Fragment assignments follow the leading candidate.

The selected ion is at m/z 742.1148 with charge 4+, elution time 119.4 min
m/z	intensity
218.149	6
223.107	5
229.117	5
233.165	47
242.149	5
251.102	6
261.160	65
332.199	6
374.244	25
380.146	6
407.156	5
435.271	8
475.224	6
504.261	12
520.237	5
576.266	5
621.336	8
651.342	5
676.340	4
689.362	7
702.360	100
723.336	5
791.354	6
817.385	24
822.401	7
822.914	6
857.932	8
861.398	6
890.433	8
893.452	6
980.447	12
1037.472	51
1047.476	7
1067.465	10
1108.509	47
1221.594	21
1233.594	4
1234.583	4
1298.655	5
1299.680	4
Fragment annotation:
- 218.149: y2
- 651.342: y6
- 689.362: y12^2+
- 822.401: y14^2+
- 857.932: y15^2+
- 893.452: y16^2+
- 576.266: b4
- 723.336: b5
- 1067.465: b8
- 1108.509: b18^2+
- 1233.594: b10-H2O
- 1234.583: b10-NH3
Proposed peptides:
  [+42.0106]-KFEEFQTDLAAHEERVNEVSQFAAK 0.30
  anything else 0.70

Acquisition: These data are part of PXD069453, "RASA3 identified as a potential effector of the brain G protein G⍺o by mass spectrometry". Sample: Mus musculus. The sample: material: whole brain lysate immunoprecipitate; treatment: anti-Gαo IP, GDP; dose: 100 µM nucleotide; extract: gel plug in-gel tryptic digest. Peptides were produced with trypsin as the protease. Instrument and fragmentation method: Q Exactive Plus, HCD.